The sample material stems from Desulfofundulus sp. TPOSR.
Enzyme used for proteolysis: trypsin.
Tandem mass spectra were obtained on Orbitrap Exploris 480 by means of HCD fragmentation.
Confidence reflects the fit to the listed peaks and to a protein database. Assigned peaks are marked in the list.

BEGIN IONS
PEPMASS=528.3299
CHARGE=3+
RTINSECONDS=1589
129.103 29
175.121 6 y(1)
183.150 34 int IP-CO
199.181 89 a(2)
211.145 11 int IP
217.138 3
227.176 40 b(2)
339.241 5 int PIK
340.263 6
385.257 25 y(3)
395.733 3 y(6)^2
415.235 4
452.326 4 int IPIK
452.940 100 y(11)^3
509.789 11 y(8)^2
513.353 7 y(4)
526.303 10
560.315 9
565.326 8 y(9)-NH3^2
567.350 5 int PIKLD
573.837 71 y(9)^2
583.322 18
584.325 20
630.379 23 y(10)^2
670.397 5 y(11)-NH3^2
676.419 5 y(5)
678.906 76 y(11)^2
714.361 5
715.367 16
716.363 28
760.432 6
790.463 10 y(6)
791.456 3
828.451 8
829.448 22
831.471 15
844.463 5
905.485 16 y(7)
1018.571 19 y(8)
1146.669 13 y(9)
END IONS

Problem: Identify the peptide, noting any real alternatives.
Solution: LIPIKLDNYKPLR, probability 0.99
Probable second peptide in the scan: LLIMGPPGAGK (2+), giving b(3) 340.263, y(6) 526.303, y(7) 583.322, y(8) 714.361